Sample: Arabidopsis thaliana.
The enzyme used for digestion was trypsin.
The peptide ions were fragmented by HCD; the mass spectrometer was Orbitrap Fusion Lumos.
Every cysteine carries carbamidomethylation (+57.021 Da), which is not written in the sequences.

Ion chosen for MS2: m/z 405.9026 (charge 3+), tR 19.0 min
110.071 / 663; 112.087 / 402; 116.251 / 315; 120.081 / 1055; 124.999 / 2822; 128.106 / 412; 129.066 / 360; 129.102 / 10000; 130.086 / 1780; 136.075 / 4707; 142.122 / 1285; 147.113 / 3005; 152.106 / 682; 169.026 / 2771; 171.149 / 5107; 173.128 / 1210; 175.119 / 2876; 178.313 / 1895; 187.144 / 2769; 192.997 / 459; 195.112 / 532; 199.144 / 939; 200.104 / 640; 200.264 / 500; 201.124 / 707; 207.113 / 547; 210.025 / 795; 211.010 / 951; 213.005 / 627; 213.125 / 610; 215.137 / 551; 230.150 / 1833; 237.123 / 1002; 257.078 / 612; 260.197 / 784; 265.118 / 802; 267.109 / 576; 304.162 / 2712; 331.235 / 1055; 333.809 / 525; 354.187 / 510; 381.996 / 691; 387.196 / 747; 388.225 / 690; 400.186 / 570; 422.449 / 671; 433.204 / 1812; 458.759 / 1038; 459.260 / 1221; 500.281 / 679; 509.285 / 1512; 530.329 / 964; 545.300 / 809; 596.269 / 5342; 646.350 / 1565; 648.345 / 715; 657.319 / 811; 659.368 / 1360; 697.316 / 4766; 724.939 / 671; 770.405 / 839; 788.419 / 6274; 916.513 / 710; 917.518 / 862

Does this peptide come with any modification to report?
Modifications to report: none.

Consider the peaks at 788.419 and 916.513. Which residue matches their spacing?
The gap amounts to 128.094; the matching residue is lysine (K) at residue mass 128.095.

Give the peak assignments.
mz,ion
129.10,y1-H2O
130.09,y1-NH3
147.11,y1
171.15,a2
199.14,b2
230.15,y4²⁺
260.20,y2
331.24,y3
400.19,EAQA internal
458.76,y8²⁺
500.28,y9-H2O²⁺
509.29,y9²⁺
530.33,y5
659.37,y6
770.41,y7-H2O
788.42,y7
916.51,y8

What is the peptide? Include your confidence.
VVTKEEAQAIK (secure)

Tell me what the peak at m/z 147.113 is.
The ion y1 gives the peak at m/z 147.113; it corresponds to the last residue (K), charge 1+.

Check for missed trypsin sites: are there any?
The chain stayed uncut after K4, which makes 1.